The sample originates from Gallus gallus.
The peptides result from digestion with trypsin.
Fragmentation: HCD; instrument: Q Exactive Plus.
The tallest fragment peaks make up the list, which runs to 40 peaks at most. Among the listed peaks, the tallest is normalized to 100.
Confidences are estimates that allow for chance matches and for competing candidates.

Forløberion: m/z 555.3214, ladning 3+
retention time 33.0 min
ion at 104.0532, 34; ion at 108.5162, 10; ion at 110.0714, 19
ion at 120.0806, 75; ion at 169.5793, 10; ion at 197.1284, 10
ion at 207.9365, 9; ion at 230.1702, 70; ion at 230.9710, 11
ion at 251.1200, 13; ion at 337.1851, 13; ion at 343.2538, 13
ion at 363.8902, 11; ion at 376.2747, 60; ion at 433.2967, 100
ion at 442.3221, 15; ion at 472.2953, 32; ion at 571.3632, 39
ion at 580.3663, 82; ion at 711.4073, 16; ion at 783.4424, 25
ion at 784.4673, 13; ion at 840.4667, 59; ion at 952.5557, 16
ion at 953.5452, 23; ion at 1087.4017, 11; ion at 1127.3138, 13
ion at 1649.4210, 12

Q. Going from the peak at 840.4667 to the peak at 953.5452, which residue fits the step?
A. Spacing 113.0785 -> leucine or isoleucine (L/I), residue mass 113.0841.

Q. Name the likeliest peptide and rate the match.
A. (tmt)-LEVPDGLMFGK(tmt) (very strong, 99%)

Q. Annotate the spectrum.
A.
ion	m/z
immonium M	104.0532
immonium F	120.0806
internal VP	197.1284
tag ion	230.1702
b1	343.2538
y1	376.2747
y2	433.2967
b2	472.2953
b3	571.3632
y3	580.3663
y4	711.4073
b5	783.4424
b6	840.4667
b7	953.5452

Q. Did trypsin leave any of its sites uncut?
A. Zero missed sites.

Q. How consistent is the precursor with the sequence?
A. The calculated m/z is 555.3213, so the error is +0.2 ppm.

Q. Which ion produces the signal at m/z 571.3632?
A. m/z 571.3632: b3, the first 3 residues (LEV), charge 1+.

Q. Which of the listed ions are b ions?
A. b1, b2, b3, b5, b6 and b7.